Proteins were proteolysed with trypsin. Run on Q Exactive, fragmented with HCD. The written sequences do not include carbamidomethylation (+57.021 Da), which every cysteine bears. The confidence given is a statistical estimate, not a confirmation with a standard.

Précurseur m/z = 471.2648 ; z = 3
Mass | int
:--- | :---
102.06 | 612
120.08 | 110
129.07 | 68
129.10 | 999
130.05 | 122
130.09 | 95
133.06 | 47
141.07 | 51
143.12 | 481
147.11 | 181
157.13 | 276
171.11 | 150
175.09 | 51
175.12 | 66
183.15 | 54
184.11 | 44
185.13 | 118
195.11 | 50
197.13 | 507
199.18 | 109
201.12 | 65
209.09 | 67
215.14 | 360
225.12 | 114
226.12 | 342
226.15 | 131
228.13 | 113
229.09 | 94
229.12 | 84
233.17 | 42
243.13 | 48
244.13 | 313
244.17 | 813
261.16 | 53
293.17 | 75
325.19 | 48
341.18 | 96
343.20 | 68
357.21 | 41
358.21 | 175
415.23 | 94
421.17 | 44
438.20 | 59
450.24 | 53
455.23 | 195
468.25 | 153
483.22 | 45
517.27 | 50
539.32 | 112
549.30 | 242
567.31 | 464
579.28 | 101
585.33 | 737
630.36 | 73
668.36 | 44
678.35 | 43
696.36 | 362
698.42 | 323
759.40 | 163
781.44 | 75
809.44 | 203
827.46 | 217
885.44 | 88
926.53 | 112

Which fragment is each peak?
147.11 [y1 +K], 244.17 [y2 +P], 358.21 [y3 +N], 698.42 [y6 +LIN], 926.53 [y8 +VE], 243.13 [b2 +EL], 129.10 [y1-H2O], 130.09 [y1-NH3], 226.15 [y2-H2O], 341.18 [y3-NH3], 455.23 [y4-NH3], 225.12 [b2-H2O], 468.25 [b4-H2O], 567.31 [b5-H2O], 696.36 [b6-H2O], 809.44 [b7-H2O], 102.06 [a1], 215.14 [a2], 201.12 [internal-LD-CO], 228.13 [internal-IN], 229.09 [internal-NN], 229.12 [internal-LD], 244.13 [internal-DK], 343.20 [internal-DKV], 357.21 [internal-LDK]

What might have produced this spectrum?
ELDKVELINNPK
ID confidence: 99%
Competing matches: none found

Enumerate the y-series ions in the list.
y1, y2, y3, y6 and y8.